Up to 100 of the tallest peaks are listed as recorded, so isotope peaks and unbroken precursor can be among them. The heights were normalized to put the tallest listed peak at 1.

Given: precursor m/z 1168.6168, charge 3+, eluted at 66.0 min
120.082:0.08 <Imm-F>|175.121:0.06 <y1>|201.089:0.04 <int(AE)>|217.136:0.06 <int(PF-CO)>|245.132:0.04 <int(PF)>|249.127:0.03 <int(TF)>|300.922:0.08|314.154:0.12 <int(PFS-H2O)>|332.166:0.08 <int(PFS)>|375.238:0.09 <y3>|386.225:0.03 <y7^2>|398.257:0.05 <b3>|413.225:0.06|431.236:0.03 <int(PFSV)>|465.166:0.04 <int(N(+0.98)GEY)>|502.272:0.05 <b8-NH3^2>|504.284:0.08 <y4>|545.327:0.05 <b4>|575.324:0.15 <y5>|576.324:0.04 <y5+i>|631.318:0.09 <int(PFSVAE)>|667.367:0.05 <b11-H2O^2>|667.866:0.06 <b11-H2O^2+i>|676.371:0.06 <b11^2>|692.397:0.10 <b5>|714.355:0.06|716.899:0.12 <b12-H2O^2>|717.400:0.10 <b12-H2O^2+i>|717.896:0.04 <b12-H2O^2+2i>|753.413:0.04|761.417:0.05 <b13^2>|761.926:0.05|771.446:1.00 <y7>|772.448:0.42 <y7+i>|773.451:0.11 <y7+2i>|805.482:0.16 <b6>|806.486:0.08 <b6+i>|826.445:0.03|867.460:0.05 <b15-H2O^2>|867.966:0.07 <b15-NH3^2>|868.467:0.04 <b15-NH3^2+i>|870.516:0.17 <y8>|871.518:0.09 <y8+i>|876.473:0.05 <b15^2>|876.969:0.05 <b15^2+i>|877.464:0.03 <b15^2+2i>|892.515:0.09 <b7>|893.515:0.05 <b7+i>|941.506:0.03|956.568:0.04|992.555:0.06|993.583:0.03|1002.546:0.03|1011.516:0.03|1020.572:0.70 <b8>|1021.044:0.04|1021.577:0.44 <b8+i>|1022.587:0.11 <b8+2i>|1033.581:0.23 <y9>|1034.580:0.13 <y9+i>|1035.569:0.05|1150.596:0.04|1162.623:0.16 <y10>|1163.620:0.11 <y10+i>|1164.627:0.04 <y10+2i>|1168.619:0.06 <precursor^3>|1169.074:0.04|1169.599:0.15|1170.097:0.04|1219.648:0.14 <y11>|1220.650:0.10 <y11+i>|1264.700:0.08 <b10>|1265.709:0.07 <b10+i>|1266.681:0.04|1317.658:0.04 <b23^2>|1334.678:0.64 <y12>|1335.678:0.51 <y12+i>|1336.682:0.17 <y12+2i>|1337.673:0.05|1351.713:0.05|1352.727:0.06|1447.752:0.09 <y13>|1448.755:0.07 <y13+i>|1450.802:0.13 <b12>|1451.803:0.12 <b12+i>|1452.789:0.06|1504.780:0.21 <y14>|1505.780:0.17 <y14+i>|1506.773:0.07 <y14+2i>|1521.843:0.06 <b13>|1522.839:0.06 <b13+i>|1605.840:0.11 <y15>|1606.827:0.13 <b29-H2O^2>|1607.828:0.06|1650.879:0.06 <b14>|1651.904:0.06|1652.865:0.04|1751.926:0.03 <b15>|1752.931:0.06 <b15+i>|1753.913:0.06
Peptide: RIQFFLSQPFSVAETFTGIN(+0.98)GEYVPVAETVR [confident]
Elemental formula: C162H243N39O48
Precursor mass error: +14.6 ppm
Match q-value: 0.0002

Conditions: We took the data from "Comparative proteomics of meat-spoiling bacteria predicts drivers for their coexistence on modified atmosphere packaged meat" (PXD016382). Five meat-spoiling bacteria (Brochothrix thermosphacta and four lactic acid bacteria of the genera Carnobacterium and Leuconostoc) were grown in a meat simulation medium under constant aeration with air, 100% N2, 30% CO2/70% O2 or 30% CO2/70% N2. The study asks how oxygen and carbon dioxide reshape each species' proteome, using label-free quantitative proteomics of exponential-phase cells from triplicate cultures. The sample: material: bacterial cells; medium: meat simulation medium; time: exponential growth phase. Proteins were digested with trypsin. Spectra were acquired by HCD fragmentation; the instrument was Q Exactive HF-X.